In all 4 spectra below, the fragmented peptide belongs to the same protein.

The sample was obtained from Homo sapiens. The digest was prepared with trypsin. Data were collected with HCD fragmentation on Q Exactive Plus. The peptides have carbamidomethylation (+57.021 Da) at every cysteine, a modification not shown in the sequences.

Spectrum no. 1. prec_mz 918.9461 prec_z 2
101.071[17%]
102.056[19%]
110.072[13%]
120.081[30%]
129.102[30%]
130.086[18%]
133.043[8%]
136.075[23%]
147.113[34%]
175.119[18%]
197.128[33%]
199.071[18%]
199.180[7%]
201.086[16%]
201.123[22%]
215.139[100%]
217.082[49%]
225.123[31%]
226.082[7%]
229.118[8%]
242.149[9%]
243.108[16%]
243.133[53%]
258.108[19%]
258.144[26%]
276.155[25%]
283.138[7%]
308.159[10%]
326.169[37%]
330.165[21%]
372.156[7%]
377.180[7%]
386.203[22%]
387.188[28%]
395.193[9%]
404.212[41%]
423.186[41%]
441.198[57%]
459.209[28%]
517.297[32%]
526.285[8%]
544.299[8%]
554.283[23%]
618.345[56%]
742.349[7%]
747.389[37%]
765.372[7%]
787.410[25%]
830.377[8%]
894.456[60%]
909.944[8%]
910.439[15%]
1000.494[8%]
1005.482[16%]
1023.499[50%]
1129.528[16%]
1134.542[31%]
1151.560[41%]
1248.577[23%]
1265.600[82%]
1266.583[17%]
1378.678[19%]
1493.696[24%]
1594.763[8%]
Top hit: ELTDLNQEFETLQEK
Estimated confidence: 0.99
What each peak is: 215.139 [a2]; 1265.600 [y10]; 894.456 [y7]; 441.198 [b4-H2O]; 618.345 [y5]; 243.133 [b2]; 1023.499 [y8]; 217.082 [TD internal]; 1151.560 [y9]; 404.212 [y3]; 326.169 [b3-H2O]; 747.389 [y6]; 147.113 [y1]; 517.297 [y4]; 225.123 [b2-H2O]; 1134.542 [y9-NH3]; 120.081 [imm(F)]; 129.102 [y1-H2O]; 459.209 [b4]; 387.188 [y3-NH3]; 258.144 [y2-H2O]; 276.155 [y2]; 1493.696 [y12]; 1248.577 [y10-NH3]; 554.283 [b5-H2O]; 386.203 [y3-H2O]; 201.123 [DL-CO internal]; 330.165 [LTD internal]; 258.108 [QE internal]; 1378.678 [y11]; 102.056 [a1]; 199.071 [TD-H2O internal]; 130.086 [y1-NH3]; 101.071 [imm(Q)]; 243.108 [NQ internal]; 1005.482 [y8-H2O]; 910.439 [precursor-NH3(2+)]; 242.149 [LQ internal]; 1594.763 [y13]; 229.118 [DL internal]; 909.944 [precursor-H2O(2+)]

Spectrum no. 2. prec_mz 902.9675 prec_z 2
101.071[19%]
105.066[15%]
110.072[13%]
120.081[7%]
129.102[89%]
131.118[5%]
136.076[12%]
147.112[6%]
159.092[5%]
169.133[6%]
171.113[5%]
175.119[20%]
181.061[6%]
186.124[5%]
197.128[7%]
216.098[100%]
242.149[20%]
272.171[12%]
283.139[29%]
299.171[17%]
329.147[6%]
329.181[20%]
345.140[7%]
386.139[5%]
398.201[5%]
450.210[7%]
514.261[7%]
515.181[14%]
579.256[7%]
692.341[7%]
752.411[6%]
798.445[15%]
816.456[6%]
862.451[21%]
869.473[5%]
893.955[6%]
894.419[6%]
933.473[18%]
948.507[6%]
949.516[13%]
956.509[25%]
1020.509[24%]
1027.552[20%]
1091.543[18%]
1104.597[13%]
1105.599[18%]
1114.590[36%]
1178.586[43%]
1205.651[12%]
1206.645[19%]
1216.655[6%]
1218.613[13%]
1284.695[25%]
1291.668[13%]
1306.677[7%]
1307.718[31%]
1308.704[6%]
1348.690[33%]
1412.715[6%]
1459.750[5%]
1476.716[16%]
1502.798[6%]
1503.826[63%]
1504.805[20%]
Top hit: SQLQGLSASAGLLEQM[+15.9949]R
Estimated confidence: 0.99
What each peak is: 216.098 [b2]; 1178.586 [y11]; 1114.590 [y11-CH4SO]; 1348.690 [y13]; 956.509 [y9-CH4SO]; 1284.695 [y13-CH4SO]; 1020.509 [y9]; 862.451 [y7]; 242.149 [AGL internal]; 329.181 [b3]; 1027.552 [y10-CH4SO]; 175.119 [y1]; 101.071 [imm(Q)]; 1091.543 [y10]; 933.473 [y8]; 299.171 [LQG internal]; 798.445 [y7-CH4SO]; 1291.668 [y12]; 450.210 [y3]; 579.256 [y4]; 514.261 [b5]; 692.341 [y5]; 893.955 [precursor-H2O(2+)]

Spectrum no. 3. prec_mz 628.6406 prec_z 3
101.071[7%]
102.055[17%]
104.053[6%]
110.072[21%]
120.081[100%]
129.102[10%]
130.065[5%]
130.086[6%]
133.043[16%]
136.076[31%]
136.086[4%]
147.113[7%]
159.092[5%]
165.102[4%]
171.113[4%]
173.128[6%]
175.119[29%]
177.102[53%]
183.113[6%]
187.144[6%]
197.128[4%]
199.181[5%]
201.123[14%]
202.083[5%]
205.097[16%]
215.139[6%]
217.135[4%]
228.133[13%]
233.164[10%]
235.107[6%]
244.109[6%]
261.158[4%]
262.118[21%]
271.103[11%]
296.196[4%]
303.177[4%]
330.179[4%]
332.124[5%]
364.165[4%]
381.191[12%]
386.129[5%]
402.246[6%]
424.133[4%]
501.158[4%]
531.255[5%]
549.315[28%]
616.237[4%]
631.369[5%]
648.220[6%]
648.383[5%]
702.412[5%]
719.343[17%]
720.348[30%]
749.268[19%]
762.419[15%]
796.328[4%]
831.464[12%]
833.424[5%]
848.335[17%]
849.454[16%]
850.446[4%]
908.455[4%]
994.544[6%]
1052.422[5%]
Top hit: LGGSNFEGCISNVFVQR
Estimated confidence: 0.99
What each peak is: 120.081 [imm(F)]; 175.119 [y1]; 549.315 [y4]; 719.343 [y12-H2O(2+)]; 102.055 [imm(E)]; 133.043 [imm(C(cam))]; 849.454 [y7]; 762.419 [y6]; 228.133 [b3]; 101.071 [imm(Q)]; 402.246 [y3]; 202.083 [GGS internal]; 648.383 [y5]; 303.177 [y2]; 171.113 [b2]

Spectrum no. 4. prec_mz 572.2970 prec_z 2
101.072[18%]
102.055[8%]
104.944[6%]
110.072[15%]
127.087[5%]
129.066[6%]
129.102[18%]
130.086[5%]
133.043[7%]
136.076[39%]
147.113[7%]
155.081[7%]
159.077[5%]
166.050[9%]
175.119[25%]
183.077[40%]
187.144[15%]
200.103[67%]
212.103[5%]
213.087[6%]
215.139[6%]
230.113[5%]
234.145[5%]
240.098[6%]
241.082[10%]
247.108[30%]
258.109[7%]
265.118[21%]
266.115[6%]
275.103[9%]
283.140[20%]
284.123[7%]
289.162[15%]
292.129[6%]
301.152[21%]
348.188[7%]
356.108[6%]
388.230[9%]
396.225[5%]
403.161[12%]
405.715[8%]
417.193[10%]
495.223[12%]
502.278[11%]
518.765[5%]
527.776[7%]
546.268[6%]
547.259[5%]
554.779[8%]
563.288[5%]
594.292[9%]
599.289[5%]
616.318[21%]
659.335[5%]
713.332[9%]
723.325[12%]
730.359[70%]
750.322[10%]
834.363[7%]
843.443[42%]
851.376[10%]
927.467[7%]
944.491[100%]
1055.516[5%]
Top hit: AQTLNNNVNR
Estimated confidence: 0.99
What each peak is: 944.491 [y8]; 730.359 [y6]; 200.103 [b2]; 843.443 [y7]; 183.077 [b2-NH3]; 175.119 [y1]; 616.318 [y5]; 301.152 [b3]; 283.140 [b3-H2O]; 101.072 [imm(Q)]; 289.162 [y2]; 187.144 [TL-CO internal]; 502.278 [y4]; 713.332 [y6-NH3]; 388.230 [y3]; 284.123 [b3-NH3]; 927.467 [y8-NH3]; 527.776 [y9-H2O(2+)]; 215.139 [TL internal]; 230.113 [QT internal]; 563.288 [precursor-H2O(2+)]; 1055.516 [y9-NH3]; 396.225 [b4-H2O]; 212.103 [QT-H2O internal]; 599.289 [y5-NH3]

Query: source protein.
Laminin subunit alpha-3 (LAMA3, Q16787).